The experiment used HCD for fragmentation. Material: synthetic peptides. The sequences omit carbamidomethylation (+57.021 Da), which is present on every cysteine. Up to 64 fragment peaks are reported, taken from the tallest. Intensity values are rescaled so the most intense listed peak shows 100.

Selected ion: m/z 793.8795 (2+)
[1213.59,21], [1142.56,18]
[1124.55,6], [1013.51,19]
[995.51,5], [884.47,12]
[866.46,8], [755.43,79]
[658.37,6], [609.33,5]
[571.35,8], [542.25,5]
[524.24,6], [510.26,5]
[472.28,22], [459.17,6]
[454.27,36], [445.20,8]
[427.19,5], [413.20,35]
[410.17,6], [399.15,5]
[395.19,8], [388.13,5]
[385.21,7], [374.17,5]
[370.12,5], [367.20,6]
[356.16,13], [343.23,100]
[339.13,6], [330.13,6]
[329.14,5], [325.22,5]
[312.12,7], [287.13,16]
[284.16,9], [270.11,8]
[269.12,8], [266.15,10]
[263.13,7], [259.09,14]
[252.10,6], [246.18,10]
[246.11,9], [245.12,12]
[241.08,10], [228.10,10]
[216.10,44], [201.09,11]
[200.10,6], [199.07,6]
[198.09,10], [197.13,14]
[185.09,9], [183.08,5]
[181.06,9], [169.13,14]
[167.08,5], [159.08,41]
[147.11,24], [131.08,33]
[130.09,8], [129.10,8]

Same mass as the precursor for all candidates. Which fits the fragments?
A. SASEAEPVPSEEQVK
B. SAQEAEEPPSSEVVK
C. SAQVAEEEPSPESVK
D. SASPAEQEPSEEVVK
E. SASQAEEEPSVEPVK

It's E: SASQAEEEPSVEPVK. b and y ions with a match: 4 for A, 4 for B, 4 for C, 4 for D and 15 for E.

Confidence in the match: secure
Identified fragments: {"129.10": "y1-18", "130.09": "y1-17", "131.08": "a2", "147.11": "y1", "159.08": "b2", "167.08": "int. PS-18", "169.13": "int. PV-28", "183.08": "int. AE-18", "185.09": "int. PS", "197.13": "int. PV", "198.09": "int. SQ-18", "200.10": "int. QA", "201.09": "int. AE", "216.10": "int. SQ", "228.10": "b3-18", "241.08": "int. EE-18", "246.11": "b3", "246.18": "y2", "259.09": "int. EE", "266.15": "int. PSV-18", "269.12": "int. ASQ-18", "284.16": "int. PSV", "287.13": "int. ASQ", "312.12": "int. AEE-18", "325.22": "y3-18", "329.14": "int. QAE", "330.13": "int. AEE", "343.23": "y3", "356.16": "b4-18", "370.12": "int. EEE-18", "374.17": "b4", "388.13": "int. EEE", "413.20": "int. EPSV", "427.19": "b5-18", "445.20": "b5", "454.27": "y4-18", "459.17": "int. AEEE", "472.28": "y4", "510.26": "int. PSVEP", "571.35": "y5", "609.33": "int. PSVEPV", "658.37": "y6", "755.43": "y7", "866.46": "y8-18", "884.47": "y8", "995.51": "y9-18", "1013.51": "y9", "1124.55": "y10-18", "1142.56": "y10", "1213.59": "y11"}